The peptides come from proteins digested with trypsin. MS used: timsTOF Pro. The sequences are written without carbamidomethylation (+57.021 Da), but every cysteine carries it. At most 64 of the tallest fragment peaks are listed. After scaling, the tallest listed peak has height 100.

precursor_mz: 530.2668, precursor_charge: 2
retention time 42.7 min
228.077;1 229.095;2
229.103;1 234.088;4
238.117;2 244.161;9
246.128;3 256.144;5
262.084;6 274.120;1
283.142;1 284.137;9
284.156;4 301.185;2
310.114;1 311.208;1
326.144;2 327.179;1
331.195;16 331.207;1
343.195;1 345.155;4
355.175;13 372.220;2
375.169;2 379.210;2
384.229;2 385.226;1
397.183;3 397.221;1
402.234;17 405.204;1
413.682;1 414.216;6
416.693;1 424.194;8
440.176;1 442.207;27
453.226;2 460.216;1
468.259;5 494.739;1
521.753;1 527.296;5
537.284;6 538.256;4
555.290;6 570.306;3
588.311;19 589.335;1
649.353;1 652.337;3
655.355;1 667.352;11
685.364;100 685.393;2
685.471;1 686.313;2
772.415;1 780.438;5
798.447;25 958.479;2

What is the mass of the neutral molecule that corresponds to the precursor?
First m/z − 1.00728, then × 2: 1058.519 Da.

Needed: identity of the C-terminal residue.
Lysine, symbol K.

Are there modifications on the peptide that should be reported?
No, none to report.

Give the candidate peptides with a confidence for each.
TCLPWASPK
ID confidence: very strong, 99%

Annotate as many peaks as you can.
y2	244.161
y3	331.195
y4	402.234
y5	588.311
y6	685.364
y7	798.447
y8	958.479
b2	262.084
b3	375.169
y4-H2O	384.229
y5-H2O	570.306
y6-H2O	667.352
y7-H2O	780.438
a2	234.088
precursor-NH3++	521.753
int. CL-CO	246.128
int. PW-CO	256.144
int. CL	274.120
int. PW	284.137
int. WAS	345.155
int. PWA	355.175
int. LPW	397.221
int. PWAS	442.207
int. LPWA	468.259